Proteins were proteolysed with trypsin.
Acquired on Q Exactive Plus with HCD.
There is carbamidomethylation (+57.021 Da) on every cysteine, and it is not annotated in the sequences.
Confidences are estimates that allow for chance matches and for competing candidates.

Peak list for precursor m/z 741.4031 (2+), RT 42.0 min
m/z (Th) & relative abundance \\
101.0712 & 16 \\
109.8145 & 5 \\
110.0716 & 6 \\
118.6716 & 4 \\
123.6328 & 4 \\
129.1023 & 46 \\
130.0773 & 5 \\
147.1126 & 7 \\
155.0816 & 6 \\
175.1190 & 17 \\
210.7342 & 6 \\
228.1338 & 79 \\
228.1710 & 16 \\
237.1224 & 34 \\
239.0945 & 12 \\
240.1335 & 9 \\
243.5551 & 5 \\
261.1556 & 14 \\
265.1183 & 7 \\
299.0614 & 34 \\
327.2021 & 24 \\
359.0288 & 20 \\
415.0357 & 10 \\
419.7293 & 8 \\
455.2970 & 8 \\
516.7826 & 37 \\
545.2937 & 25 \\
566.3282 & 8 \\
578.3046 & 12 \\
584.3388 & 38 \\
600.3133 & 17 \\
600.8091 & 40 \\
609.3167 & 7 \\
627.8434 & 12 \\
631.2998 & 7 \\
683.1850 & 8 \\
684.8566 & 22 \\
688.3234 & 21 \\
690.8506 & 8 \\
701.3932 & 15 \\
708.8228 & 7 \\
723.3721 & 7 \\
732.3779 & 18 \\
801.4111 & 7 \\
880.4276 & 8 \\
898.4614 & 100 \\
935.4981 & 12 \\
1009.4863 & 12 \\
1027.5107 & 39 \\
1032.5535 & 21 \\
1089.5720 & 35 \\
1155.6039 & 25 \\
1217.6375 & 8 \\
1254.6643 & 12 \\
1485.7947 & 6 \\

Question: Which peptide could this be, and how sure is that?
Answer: INVKEPLGPSGENK
Est. probability: 0.99

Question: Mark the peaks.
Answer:
| m/z | ion |
|---|---|
| 129.1023 | y_1-H2O+ |
| 147.1126 | y_1+ |
| 155.0816 | internal-GP |
| 228.1338 | b_2+ |
| 228.1710 | internal-VK |
| 261.1556 | y_2+ |
| 327.2021 | b_3+ |
| 455.2970 | b_4+ |
| 566.3282 | b_5-H2O+ |
| 578.3046 | y_11++ |
| 584.3388 | b_5+ |
| 627.8434 | y_12++ |
| 631.2998 | y_6+ |
| 684.8566 | y_13++ |
| 688.3234 | y_7+ |
| 801.4111 | y_8+ |
| 898.4614 | y_9+ |
| 1009.4863 | y_10-H2O+ |
| 1027.5107 | y_10+ |
| 1155.6039 | y_11+ |
| 1254.6643 | y_12+ |

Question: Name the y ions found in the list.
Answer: y1, y2, y6, y7, y8, y9, y10, y11, y12 and y13.

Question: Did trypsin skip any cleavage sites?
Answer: After K4; 1 in total.

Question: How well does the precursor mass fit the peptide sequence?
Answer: Compared with the calculated m/z (741.4016), the error amounts to +2.1 ppm.

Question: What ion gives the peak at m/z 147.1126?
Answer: At m/z 147.1126 the ion is y_1+, which denotes the last residue (K), charge 1+.